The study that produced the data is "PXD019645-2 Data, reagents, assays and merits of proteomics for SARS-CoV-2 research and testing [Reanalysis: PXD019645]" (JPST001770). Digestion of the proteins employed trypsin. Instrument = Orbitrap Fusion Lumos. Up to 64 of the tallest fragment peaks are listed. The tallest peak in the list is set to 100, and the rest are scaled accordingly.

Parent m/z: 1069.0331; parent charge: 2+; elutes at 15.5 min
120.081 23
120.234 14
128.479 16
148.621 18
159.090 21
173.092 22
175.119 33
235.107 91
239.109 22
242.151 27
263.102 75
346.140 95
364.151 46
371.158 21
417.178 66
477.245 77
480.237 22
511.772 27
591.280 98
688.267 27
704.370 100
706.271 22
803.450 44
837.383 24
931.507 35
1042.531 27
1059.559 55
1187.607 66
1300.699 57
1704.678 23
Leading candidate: DFTASSDLLQQQVLNSGWK, secure
Modified residues: none
Molecular formula: C94H145N25O32
Monoisotopic mass: 2136.0487 Da
Cleavages seen: 10 of 18
Fragment ions: y4 at 477.25, y5 at 591.28, y6 at 704.37, y7 at 803.45, y8 at 931.51, y9 at 1059.56, y10 at 1187.61, y11 at 1300.70, b2 at 263.10, b3 at 364.15, y9-NH3 at 1042.53, b3-H2O at 346.14, b4-H2O at 417.18, b7-H2O at 706.27, a2 at 235.11, internal TA at 173.09, internal LQ at 242.15, Imm-F at 120.08, Imm-W at 159.09